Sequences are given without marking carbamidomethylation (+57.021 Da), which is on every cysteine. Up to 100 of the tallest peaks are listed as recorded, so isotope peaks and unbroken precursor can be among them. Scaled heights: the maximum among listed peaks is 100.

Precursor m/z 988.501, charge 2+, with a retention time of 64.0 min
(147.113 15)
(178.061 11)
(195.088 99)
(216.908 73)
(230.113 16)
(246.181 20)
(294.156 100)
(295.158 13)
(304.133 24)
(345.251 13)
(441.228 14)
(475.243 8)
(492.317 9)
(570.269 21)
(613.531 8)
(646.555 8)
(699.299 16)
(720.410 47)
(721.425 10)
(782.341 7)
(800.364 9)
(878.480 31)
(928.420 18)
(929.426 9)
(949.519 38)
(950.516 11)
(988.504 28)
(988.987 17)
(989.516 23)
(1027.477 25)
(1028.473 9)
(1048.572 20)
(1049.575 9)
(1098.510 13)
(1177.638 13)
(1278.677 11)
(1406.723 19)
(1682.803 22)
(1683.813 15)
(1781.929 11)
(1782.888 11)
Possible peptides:
  GHVFEETQVAGTPMFVVK, probability 0.99
Elemental formula: C90H138N22O26S
Calculated mass: 1974.9873 Da
Backbone bonds with an ion: 14 of 17
From protein: Elongation factor 2 (EEF2, Q3SYU2)
Location: 768-785
Species: Bos taurus
Peaks accounted for: 147.113 -> y1; 195.088 -> b2; 230.113 -> internal TQ; 246.181 -> y2; 294.156 -> b3; 295.158 -> b3 iso1; 345.251 -> y3; 441.228 -> b4; 492.317 -> y4; 570.269 -> b5; 699.299 -> b6; 720.410 -> y6; 782.341 -> b7-18; 800.364 -> b7; 878.480 -> y8; 928.420 -> b8; 929.426 -> b8 iso1; 949.519 -> y9; 950.516 -> y9 iso1; 988.504 -> precursor^2; 1027.477 -> b9; 1028.473 -> b9 iso1; 1048.572 -> y10; 1049.575 -> y10 iso1; 1098.510 -> b10; 1406.723 -> y13; 1781.929 -> y16

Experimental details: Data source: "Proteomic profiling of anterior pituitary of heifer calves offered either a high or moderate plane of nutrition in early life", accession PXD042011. The sample under study is from Bos taurus. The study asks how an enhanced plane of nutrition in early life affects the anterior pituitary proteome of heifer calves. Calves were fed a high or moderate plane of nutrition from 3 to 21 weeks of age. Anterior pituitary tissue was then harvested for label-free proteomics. Conditions of this sample: material: anterior pituitary; treatment: high plane of nutrition; time: 21 weeks of age. The digesting enzyme was trypsin. Fragmentation: HCD; instrument: Q Exactive HF.